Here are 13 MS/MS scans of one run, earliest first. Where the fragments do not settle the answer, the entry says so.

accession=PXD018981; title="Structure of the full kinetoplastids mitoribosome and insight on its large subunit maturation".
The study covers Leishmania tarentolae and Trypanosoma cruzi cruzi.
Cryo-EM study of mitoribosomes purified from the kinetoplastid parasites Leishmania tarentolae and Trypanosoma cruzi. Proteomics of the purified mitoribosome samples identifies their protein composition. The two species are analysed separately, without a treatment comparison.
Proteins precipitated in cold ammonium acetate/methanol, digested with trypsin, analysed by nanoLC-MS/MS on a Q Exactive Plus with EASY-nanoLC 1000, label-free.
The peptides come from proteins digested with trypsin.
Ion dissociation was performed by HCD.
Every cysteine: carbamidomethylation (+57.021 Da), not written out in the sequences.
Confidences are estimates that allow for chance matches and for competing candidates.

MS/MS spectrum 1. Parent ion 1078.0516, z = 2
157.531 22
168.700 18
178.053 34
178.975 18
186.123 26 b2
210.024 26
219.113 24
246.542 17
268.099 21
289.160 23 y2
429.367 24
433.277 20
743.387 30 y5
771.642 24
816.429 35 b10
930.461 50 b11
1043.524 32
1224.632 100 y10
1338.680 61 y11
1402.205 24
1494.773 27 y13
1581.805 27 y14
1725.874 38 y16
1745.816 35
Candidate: GKTAAGSSGVNPGEVVYKYNR as its M+1 isotope, fairly confident, 90%
Monoisotopic mass: 2153.0865 Da; Bonds covered: 8 of 20; Protein: Uncharacterized protein (LtaPh_3307500, A0A640KQZ2); Neutral mass: 2154.089 Da (M+1 peak)

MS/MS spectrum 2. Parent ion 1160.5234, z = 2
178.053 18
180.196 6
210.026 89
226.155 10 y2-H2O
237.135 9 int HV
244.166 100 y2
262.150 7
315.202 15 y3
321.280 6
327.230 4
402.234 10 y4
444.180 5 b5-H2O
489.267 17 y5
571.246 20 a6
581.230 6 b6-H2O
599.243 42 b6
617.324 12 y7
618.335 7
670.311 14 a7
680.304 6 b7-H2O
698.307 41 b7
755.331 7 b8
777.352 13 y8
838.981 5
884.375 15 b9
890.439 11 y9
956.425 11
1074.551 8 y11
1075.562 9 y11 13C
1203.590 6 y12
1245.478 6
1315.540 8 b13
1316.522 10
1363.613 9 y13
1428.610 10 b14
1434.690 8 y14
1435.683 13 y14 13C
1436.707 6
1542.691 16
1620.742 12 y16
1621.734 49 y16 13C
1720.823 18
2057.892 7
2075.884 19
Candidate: ASSSEHVGEACEALLCGASSAPK as its M+2 isotope, confident, 99%
Monoisotopic mass: 2317.0315 Da; Bonds covered: 15 of 22; Protein: Uncharacterized protein (LtaPh_1912651, A0A640KEC3); Neutral mass: 2319.032 Da (M+2 peak)

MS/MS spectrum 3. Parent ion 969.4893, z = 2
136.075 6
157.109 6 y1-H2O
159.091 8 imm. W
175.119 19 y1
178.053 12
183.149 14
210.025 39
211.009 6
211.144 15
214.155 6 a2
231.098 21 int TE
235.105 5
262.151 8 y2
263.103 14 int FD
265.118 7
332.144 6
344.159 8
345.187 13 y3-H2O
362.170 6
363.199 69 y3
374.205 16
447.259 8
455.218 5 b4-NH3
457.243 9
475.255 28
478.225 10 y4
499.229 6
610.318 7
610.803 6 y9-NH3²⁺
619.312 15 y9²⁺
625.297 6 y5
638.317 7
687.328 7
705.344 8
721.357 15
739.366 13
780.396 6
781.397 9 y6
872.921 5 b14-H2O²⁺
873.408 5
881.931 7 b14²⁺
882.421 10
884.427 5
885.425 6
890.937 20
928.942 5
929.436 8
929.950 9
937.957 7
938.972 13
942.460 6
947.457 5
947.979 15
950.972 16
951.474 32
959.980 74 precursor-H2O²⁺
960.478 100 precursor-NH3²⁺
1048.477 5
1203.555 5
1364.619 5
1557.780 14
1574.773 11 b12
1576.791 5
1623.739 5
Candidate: QITEIDRWNRFDTSR as its M+1 isotope, confident, 99%
Monoisotopic mass: 1935.9551 Da; Bonds covered: 7 of 14; Protein: Uncharacterized protein (LtaPh_2719700, A0A640KKQ5); Neutral mass: 1936.964 Da (M+1 peak)

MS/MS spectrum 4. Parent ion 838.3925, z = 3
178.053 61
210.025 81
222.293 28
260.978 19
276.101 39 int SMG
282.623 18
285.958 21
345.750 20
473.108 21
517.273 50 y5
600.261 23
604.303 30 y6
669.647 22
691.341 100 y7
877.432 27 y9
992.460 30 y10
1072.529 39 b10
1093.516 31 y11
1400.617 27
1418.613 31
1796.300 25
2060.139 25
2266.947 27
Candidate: DVLSRSDEAVSMGATDSVSSPSASR as its M+2 isotope, fairly confident, 90%
Monoisotopic mass: 2510.1555 Da; Bonds covered: 7 of 24; Protein: Uncharacterized protein (LtaPh_1912651, A0A640KEC3); Neutral mass: 2512.156 Da (M+2 peak)

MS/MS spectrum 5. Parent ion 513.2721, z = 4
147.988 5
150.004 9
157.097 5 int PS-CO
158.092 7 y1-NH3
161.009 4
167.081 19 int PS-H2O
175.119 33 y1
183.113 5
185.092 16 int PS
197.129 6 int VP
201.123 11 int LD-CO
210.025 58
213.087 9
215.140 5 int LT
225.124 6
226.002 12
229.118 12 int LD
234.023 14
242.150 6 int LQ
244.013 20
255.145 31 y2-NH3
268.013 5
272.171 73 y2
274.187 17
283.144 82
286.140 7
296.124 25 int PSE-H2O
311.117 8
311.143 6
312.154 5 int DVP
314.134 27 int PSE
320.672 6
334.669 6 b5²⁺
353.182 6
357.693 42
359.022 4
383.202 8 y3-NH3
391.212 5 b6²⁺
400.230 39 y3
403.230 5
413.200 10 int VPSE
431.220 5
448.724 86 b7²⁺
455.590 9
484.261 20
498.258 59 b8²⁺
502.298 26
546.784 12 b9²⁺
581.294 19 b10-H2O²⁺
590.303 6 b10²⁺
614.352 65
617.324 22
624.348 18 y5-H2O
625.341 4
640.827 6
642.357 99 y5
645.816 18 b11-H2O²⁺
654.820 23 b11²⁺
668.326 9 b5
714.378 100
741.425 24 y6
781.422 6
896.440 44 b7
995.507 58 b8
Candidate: RLTCHLDVPSEVELQPR as its M+1 isotope, confident, 99%
Monoisotopic mass: 2048.0473 Da; Bonds covered: 11 of 16; Protein: tRNA pseudouridine synthase A-like protein (LtaPh_1909300, A0A640KFM5); Neutral mass: 2049.059 Da (M+1 peak)

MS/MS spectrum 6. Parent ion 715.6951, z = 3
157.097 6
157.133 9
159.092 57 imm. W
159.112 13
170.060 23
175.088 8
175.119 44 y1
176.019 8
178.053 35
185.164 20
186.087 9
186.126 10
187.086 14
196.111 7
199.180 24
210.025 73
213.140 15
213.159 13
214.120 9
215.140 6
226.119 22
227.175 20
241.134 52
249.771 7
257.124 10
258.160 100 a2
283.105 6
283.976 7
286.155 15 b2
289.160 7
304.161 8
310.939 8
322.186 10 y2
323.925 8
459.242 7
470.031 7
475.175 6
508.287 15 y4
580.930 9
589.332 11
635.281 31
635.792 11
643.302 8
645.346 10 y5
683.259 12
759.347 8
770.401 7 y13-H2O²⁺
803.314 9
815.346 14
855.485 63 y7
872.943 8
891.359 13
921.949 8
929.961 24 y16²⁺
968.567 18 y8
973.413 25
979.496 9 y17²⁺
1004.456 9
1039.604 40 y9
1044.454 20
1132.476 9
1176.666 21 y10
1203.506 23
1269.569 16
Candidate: WVDSVEDHHALPLHSVFR as its M+1 isotope, confident, 99%
Monoisotopic mass: 2143.0599 Da; Bonds covered: 10 of 17; Protein: Uncharacterized protein (LtaPh_0200400, A0A640K8F8); Neutral mass: 2144.063 Da (M+1 peak)

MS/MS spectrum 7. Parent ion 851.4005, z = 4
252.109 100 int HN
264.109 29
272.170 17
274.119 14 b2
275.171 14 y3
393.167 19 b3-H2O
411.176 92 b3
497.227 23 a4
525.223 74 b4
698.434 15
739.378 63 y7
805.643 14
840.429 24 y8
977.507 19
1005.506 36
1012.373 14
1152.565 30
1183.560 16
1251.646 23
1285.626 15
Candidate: SWHNPLSAPSMWEREVQYPEHTPEHTGAK as its M+1 isotope, tentative, 60%
Neutral mass: 3401.573 Da (M+1 peak)

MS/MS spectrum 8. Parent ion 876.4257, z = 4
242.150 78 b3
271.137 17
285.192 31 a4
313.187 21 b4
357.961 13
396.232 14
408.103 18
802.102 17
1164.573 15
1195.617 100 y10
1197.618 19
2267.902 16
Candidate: LGAAQMLSSSQHTSIDN[+0.9840]LNEAHPLYYAQTSPR as its M+1 isotope, doubtful, 20%; LGAAQMLSSSQHTSIDNLN[+0.9840]EAHPLYYAQTSPR as its M+1 isotope, doubtful, 20%; LGAAQMLSSSQHTSIDNLNEAHPLYYAQTSPR as its M+2 isotope, doubtful, 10%; LGAAQ[+0.9840]MLSSSQHTSIDNLNEAHPLYYAQTSPR as its M+1 isotope, doubtful, 5%
Neutral mass: 3501.674 Da (M+1 peak)

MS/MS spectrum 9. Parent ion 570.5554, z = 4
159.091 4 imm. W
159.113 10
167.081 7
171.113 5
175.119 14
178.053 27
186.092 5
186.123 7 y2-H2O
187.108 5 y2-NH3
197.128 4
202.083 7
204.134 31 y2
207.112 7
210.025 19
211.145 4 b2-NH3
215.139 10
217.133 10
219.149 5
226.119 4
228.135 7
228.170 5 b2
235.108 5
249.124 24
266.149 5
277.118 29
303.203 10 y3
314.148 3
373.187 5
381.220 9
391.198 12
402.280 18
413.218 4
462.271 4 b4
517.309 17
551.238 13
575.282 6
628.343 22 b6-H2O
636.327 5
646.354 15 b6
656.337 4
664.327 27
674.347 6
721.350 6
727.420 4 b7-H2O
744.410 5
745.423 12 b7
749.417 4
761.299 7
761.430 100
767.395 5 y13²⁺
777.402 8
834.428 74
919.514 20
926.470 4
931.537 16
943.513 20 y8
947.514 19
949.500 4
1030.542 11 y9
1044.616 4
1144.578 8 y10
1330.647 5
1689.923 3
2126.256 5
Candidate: VKSFPSVFELNSPSRWNVGK as its M+1 isotope, fairly confident, 90%
Monoisotopic mass: 2277.1906 Da; Bonds covered: 9 of 19; Protein: Uncharacterized protein (LtaPh_3008400, A0A640KT07); Neutral mass: 2278.192 Da (M+1 peak)

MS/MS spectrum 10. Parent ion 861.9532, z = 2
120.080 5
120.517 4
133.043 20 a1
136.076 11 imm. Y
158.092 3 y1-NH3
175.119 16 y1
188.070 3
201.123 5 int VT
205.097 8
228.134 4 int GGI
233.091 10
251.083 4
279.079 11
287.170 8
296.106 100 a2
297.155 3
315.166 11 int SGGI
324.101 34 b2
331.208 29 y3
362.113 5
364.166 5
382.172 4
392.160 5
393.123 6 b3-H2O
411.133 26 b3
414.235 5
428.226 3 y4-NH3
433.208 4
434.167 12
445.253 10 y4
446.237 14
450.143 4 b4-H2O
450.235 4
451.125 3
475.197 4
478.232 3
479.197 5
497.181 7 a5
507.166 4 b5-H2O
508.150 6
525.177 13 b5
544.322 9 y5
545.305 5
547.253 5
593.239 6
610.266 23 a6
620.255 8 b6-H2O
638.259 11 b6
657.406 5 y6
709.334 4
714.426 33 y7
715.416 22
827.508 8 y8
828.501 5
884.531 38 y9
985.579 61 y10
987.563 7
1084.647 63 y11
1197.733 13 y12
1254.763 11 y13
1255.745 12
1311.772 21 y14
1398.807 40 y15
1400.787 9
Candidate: CYSGGIVTGIGLVNGVR as its M+1 isotope, confident, 99%
Monoisotopic mass: 1720.8930 Da; Bonds covered: 14 of 16; Protein: 3-methylcrotonoyl-coA carboxylase beta subunit, putative (LtaPh_1106200, A0A640KGP9); Neutral mass: 1721.892 Da (M+1 peak)

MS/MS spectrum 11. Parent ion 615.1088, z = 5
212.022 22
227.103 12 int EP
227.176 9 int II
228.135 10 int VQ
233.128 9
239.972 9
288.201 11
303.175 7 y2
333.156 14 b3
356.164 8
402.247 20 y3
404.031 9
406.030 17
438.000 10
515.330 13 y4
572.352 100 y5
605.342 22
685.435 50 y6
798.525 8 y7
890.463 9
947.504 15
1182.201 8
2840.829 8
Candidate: NAFALEHASQFHRGDSDEPYIIGLVQR as its M+1 isotope, fairly confident, 90%
Monoisotopic mass: 3069.5057 Da; Bonds covered: 7 of 26; Protein: Uncharacterized protein (LtaPh_1612200, A0A640KCQ4); Neutral mass: 3070.508 Da (M+1 peak)

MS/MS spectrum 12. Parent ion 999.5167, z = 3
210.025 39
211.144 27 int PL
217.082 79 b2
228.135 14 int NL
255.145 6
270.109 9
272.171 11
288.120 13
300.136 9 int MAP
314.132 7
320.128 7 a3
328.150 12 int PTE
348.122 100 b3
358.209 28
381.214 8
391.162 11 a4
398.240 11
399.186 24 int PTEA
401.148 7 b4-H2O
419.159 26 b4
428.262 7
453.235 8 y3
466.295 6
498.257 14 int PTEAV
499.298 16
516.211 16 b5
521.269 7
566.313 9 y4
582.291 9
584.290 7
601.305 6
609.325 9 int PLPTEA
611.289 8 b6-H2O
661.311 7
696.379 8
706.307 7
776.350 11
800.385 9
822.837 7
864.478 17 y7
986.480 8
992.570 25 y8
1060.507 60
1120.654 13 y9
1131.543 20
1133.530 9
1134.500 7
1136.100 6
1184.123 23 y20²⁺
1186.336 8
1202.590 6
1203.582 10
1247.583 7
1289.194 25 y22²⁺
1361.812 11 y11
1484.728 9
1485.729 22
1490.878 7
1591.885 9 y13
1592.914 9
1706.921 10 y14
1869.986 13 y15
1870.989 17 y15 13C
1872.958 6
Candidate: TDMAPLPTEAVYDTEQLKKNLALMFR as its M+1 isotope, confident, 99%
Monoisotopic mass: 2994.5195 Da; Bonds covered: 14 of 25; Protein: pyruvate dehydrogenase (acetyl-transferring) (LtaPh_1813400, A0A640KF87); Neutral mass: 2995.528 Da (M+1 peak)

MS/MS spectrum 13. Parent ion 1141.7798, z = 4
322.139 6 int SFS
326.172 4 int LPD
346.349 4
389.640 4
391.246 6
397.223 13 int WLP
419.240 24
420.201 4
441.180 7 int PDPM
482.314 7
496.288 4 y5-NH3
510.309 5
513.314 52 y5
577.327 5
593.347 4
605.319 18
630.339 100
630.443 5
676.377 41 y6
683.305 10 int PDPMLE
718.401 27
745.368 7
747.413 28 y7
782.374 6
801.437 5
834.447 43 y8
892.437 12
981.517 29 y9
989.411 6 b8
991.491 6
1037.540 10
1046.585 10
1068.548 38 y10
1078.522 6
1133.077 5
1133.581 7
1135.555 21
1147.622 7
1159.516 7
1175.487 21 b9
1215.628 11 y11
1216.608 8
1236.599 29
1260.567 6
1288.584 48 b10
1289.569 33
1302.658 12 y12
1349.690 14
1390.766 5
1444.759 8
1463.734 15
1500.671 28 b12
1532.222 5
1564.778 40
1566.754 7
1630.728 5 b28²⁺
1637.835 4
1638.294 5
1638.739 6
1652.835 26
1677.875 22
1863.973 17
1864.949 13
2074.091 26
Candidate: AMAEERDWWLPDPMLEVTDMRTDNASAQSFSFSAYPAVAR as its M+2 isotope, fairly confident, 90%
Monoisotopic mass: 4561.0777 Da; Bonds covered: 12 of 39; Protein: Uncharacterized protein (LtaPh_2209500, A0A640KGX4); Neutral mass: 4563.090 Da (M+2 peak)